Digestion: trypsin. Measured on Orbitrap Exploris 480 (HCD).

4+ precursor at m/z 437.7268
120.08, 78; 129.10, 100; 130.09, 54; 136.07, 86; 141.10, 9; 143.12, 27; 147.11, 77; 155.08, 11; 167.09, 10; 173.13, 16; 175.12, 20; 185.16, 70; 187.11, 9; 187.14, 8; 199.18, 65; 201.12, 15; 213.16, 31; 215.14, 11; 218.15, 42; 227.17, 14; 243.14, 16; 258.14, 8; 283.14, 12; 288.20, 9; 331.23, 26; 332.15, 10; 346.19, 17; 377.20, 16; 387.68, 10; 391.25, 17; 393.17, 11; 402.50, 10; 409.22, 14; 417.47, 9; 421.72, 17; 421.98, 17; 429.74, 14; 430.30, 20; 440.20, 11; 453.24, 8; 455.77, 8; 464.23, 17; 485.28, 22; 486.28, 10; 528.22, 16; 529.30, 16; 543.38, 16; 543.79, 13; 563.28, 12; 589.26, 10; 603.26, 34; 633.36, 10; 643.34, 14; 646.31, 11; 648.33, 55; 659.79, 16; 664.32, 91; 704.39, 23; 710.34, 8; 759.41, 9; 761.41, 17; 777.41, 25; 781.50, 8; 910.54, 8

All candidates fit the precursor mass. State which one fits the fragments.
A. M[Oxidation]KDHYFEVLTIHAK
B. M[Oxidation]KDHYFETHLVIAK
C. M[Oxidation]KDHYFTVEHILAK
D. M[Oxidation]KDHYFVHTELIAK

Candidate B. Totals of matched b and y ions: 9 for A, 15 for B, 8 for C and 8 for D.

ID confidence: 0.99
Assignments: 120.08 is immonium F | 129.10 is y1-H2O+ | 130.09 is y1-NH3+ | 136.07 is immonium Y | 147.11 is y1+ | 201.12 is y2-NH3+ | 218.15 is y2+ | 331.23 is y3+ | 391.25 is y7++ | 402.50 is b9+++ | 421.72 is precursor-CH4SO++++ | 421.98 is precursor-CH4SO++++ isotope | 430.30 is y4+ | 440.20 is b10+++ | 453.24 is y11+++ | 455.77 is y8++ | 528.22 is b4+ | 529.30 is y9++ | 543.38 is y5+ | 603.26 is b9++ | 659.79 is b10++ | 910.54 is y8+